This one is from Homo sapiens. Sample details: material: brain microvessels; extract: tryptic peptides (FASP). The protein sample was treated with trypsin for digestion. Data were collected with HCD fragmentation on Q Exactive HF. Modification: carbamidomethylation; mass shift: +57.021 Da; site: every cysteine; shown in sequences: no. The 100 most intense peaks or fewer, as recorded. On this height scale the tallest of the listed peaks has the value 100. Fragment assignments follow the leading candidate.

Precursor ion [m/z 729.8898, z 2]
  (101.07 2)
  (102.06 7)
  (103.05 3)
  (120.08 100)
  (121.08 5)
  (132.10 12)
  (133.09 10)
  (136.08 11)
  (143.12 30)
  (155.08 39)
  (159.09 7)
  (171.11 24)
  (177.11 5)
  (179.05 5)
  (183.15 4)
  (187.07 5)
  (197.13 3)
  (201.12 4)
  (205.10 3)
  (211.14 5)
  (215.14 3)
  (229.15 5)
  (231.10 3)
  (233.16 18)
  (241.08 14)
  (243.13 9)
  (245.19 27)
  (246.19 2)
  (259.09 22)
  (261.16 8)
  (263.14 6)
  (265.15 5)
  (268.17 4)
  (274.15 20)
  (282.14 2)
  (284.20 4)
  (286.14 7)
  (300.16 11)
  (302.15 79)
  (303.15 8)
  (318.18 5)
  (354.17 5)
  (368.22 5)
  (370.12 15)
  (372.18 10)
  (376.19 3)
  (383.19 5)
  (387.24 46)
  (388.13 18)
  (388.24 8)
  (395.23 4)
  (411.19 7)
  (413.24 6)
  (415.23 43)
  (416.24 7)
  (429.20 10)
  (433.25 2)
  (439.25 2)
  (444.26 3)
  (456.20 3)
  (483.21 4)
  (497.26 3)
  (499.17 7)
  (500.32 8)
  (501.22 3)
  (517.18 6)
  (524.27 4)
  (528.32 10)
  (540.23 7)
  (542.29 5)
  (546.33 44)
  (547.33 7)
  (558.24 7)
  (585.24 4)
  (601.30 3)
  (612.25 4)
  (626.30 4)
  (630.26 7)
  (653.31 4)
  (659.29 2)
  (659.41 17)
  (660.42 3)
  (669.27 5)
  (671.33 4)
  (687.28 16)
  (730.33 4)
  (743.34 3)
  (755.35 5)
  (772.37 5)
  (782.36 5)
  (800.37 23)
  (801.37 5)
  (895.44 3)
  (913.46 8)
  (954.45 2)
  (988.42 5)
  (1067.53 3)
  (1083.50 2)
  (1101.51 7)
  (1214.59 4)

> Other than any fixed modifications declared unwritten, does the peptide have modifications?
No, there is none to report.

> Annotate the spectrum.
mz,ion
120.08,Imm-F
302.15,int(PGF)
546.33,y(5)
415.23,int(LPGF)
143.12,a(2)
245.19,y(2)
171.11,b(2)
800.37,b(7)
388.13,int(EEE)
659.41,y(6)
687.28,b(6)
370.12,int(EEE-H2O)
132.10,y(1)
300.16,b(3)
372.18,int(IEE)
429.20,b(4)
303.15,int(PGF) M+1
913.46,b(8)
547.33,y(5) M+1
540.23,b(5)-H2O
411.19,b(4)-H2O
558.24,b(5)
102.06,Imm-E
416.24,int(LPGF) M+1
517.18,int(EEEE)
782.36,b(7)-H2O
772.37,a(7)
669.27,b(6)-H2O
121.08,Imm-F M+1
354.17,int(IEE-H2O)
801.37,b(7) M+1
318.18,int(GFI)
1214.59,b(11)
268.17,int(LPG)
660.42,y(6) M+1
501.22,int(IEEE)
1067.53,b(10)
895.44,b(8)-H2O
659.29,a(6)
282.14,b(3)-H2O
246.19,y(2) M+1

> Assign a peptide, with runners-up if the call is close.
GIEEEEILPGFIL, 99%

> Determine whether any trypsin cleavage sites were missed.
It has none.

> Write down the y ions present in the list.
y1, y2, y5 and y6.